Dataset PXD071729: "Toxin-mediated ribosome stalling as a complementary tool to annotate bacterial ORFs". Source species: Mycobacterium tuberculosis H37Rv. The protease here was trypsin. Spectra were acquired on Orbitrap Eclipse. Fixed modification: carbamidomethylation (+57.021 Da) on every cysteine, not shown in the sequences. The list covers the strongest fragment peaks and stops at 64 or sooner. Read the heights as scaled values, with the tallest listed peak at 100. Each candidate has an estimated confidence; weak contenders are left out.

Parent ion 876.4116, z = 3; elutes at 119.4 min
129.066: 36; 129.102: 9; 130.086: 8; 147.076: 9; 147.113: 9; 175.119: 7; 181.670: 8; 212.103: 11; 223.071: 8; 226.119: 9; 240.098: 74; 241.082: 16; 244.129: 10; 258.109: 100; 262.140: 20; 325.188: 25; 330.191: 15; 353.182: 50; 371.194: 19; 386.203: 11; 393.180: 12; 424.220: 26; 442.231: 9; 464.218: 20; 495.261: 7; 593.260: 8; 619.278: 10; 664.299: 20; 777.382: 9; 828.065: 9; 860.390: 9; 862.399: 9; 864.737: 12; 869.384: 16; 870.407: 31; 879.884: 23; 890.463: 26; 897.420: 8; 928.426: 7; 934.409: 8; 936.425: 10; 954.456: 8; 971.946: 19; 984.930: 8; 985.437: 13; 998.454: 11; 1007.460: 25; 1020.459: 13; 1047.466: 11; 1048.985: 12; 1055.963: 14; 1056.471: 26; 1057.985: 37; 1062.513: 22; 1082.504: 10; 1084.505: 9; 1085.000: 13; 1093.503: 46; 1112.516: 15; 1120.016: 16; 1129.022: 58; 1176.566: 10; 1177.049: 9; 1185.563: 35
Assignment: EQIAATAAISAGDQSIGDLIAEAMDK with a calcium ion in place of two protons (+37.947 Da) (unlocalised)
How sure: 90%
Competing matches: n/a
Protein match: Chaperonin GroEL 2 (groEL2, P9WPE7); Location: 141-166; Taxon: Mycobacterium tuberculosis
Peaks accounted for:
129.066: 36 int AG; 129.102: 9 y1-18; 130.086: 8 y1-17; 147.076: 9 unassigned; 147.113: 9 y1; 175.119: 7 unassigned; 181.670: 8 unassigned; 212.103: 11 unassigned; 223.071: 8 unassigned; 226.119: 9 unassigned; 240.098: 74 b2-18; 241.082: 16 b2-17; 244.129: 10 y2-18; 258.109: 100 b2; 262.140: 20 y2; 325.188: 25 unassigned; 330.191: 15 unassigned; 353.182: 50 b3-18; 371.194: 19 b3; 386.203: 11 int QSIG; 393.180: 12 y3; 424.220: 26 b4-18; 442.231: 9 b4; 464.218: 20 y4; 495.261: 7 b5-18; 593.260: 8 y5; 619.278: 10 unassigned; 664.299: 20 y6; 777.382: 9 y7; 828.065: 9 unassigned; 860.390: 9 unassigned; 862.399: 9 unassigned; 864.737: 12 unassigned; 869.384: 16 unassigned; 870.407: 31 parent-18^3; 879.884: 23 y17^2; 890.463: 26 y8; 897.420: 8 unassigned; 928.426: 7 unassigned; 934.409: 8 unassigned; 936.425: 10 y18^2; 954.456: 8 unassigned; 971.946: 19 y19^2; 984.930: 8 unassigned; 985.437: 13 unassigned; 998.454: 11 y20-18^2; 1007.460: 25 y20^2; 1020.459: 13 unassigned; 1047.466: 11 unassigned; 1048.985: 12 y21-18^2; 1055.963: 14 unassigned; 1056.471: 26 unassigned; 1057.985: 37 y21^2; 1062.513: 22 y10; 1082.504: 10 unassigned; 1084.505: 9 y22-18^2; 1085.000: 13 y22-18^2 M+1; 1093.503: 46 y22^2; 1112.516: 15 unassigned; 1120.016: 16 y23-18^2; 1129.022: 58 y23^2; 1176.566: 10 y24-18^2; 1177.049: 9 y24-17^2; 1185.563: 35 y24^2